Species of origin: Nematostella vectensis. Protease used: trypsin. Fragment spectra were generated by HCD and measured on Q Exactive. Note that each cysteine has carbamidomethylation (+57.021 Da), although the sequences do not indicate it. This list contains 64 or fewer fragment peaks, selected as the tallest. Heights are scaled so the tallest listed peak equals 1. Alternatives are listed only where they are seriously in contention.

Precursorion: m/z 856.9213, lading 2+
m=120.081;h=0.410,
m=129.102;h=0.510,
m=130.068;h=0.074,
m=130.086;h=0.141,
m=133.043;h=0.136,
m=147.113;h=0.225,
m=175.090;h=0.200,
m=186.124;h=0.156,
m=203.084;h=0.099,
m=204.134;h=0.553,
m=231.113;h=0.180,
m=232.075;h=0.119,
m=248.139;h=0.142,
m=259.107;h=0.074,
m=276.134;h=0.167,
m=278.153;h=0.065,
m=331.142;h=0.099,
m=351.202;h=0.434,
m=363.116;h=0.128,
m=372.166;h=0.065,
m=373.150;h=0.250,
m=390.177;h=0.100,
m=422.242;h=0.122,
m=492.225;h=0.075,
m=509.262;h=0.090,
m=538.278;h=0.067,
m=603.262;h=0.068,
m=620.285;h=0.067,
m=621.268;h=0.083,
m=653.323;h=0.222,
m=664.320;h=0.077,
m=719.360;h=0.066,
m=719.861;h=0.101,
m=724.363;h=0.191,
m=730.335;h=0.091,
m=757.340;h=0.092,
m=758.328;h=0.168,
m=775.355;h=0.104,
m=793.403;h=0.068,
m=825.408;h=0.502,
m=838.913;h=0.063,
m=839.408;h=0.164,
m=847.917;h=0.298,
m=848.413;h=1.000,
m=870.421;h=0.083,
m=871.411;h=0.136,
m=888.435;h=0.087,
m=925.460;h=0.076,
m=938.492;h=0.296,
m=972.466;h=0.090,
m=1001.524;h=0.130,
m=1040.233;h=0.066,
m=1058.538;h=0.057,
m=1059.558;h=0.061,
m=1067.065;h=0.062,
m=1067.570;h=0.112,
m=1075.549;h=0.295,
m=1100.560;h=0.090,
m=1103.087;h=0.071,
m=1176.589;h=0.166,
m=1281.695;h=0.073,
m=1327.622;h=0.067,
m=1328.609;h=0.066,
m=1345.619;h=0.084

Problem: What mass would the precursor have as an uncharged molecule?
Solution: Multiplying (m/z − 1.00728) by 2 gives a neutral mass of 1711.828 Da.

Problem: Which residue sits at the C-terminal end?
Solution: It is lysine (K).

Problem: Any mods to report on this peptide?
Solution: Nope.

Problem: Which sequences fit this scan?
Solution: QFNFTHITAGSSAFGK
P(correct): 0.99

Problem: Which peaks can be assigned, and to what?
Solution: imm. F (120.081), y1-H2O (129.102), y1-NH3 (130.086), y1 (147.113), y2-H2O (186.124), y2 (204.134), a2 (248.139), b2-NH3 (259.107), b2 (276.134), y3 (351.202), b3-H2O (372.166), b3-NH3 (373.150), b3 (390.177), y4 (422.242), y11++ (538.278), b5-H2O (620.285), b5-NH3 (621.268), y7 (653.323), y14++ (719.360), y14++ isotope (719.861), y8 (724.363), b6-H2O (757.340), b6-NH3 (758.328), b6 (775.355), y9 (825.408), precursor-H2O++ (847.917), precursor-NH3++ (848.413), b7-H2O (870.421), b7-NH3 (871.411), b7 (888.435), y10 (938.492), b8-NH3 (972.466), y11-NH3 (1058.538), y11 (1075.549), y12 (1176.589), b13-NH3 (1345.619)

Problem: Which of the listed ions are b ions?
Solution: b2, b3, b6 and b7.

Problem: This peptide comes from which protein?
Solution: Electron transfer flavoprotein subunit alpha (NEMVEDRAFT_v1g181047, A7RR94), residues 109 to 124.